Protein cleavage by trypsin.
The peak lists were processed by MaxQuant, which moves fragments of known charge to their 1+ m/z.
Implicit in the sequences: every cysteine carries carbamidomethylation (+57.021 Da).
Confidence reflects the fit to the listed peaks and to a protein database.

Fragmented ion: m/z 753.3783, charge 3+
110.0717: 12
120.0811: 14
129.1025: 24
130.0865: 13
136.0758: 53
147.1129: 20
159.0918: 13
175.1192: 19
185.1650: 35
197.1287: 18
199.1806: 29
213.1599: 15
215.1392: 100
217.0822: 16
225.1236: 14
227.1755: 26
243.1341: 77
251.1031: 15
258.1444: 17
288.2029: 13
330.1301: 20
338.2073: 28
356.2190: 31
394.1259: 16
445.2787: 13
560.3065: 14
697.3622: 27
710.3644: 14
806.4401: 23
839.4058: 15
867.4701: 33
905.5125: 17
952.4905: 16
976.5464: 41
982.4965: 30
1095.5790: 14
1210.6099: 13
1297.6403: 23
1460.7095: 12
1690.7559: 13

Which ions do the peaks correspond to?
| m/z | ion |
|---|---|
| 215.14 | a2 |
| 243.13 | b2 |
| 136.08 | immonium Y |
| 185.17 | LV-CO internal |
| 867.47 | y8 |
| 356.22 | b3 |
| 982.50 | y9 |
| 199.18 | II-CO internal |
| 338.21 | b3-H2O |
| 697.36 | y6 |
| 227.18 | II internal |
| 129.10 | y1-H2O |
| 1297.64 | y12 |
| 147.11 | y1 |
| 330.13 | VDD internal |
| 258.14 | y2-NH3 |
| 394.13 | DDY internal |
| 213.16 | LV internal |
| 251.10 | YS internal |
| 225.12 | b2-H2O |
| 560.31 | y5 |
| 1095.58 | y10 |
| 710.36 | y19+++ |
| 1210.61 | y11 |
| 1690.76 | y15 |
| 130.09 | y1-NH3 |
| 445.28 | y4 |
| 110.07 | immonium H |
| 1460.71 | y13 |

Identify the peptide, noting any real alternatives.
EIILVDDYSDIDGLHDAVQK (99%)